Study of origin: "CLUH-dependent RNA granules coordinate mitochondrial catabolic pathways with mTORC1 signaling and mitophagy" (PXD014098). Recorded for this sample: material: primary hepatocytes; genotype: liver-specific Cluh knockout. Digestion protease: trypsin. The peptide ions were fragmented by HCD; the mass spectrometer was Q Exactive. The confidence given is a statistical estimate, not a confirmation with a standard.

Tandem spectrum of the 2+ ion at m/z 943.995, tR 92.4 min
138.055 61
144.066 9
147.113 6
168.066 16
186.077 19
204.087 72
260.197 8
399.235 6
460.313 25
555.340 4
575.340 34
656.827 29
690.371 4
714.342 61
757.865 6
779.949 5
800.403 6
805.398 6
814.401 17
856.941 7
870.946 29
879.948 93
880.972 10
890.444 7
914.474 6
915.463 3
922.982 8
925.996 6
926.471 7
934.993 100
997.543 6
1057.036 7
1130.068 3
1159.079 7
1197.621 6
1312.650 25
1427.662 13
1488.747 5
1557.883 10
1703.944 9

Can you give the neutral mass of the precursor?
1885.975 Da, calculated as (m/z − 1.00728) × 2.

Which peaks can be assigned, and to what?
147.113 is y1 +K, 260.197 is y2 +L, 460.313 is y4 +SI, 575.340 is y5 +D, 690.371 is y6 +D, 890.444 is y8 +AQ(deam), 1488.747 is y13, 399.235 is b3 +RIE, 555.340 is b4 +R, 997.543 is b8, 1197.621 is b10 +AQ(deam), 1312.650 is b11 +D, 656.827 is b11^2, 1427.662 is b12 +D, 714.342 is b12^2, 757.865 is b13^2 +S, 814.401 is b14^2 +I, 870.946 is b15^2 +L, 800.403 is y14-H2O^2, 856.941 is y15-H2O^2, 805.398 is b14-H2O^2, 934.993 is p-H2O^2

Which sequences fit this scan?
RIERELAEAQ(deam)DDSILK, 0.98

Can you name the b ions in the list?
b3, b4, b8, b10, b11, b12, b13, b14 and b15.

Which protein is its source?
ATP synthase F(0) complex subunit e, mitochondrial (Atp5me, Q06185), residues 56 to 71.

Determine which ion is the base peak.
That's p-H2O^2 at m/z 934.993, in other words the whole peptide after loss of water.